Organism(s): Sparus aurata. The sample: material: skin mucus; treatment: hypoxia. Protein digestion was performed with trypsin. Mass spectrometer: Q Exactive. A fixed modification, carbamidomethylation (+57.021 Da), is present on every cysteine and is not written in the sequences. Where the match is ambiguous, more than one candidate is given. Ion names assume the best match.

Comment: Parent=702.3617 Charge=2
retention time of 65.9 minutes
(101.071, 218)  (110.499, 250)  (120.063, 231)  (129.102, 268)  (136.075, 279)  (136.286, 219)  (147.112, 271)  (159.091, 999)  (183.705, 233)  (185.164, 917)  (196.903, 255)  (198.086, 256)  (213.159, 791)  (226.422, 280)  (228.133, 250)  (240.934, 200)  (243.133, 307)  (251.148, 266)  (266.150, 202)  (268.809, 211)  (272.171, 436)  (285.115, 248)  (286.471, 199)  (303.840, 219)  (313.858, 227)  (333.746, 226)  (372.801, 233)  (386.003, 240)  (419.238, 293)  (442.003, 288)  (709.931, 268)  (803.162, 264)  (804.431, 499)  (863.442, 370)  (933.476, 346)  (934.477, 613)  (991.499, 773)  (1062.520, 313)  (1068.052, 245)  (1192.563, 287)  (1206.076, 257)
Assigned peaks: 272.171 (y2); 419.238 (y3); 804.431 (y7); 933.476 (y8); 1062.520 (y9); 213.159 (b2); 185.164 (a2); 101.071 (imm(Q))
Best hit: VLEEETGQVFPR
Reliability: very strong
Modifications: none
Formula: C62H98N16O21
Calculated monoisotopic mass: 1402.7092 Da
Precursor mass error: -0.3 ppm
Backbone bonds with an ion: 6 of 11
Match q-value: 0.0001
Protein: 5-oxoprolinase, ATP-hydrolysing (OPLAH, A0A671WEW8)
Location: 54-65
Organism: Sparus aurata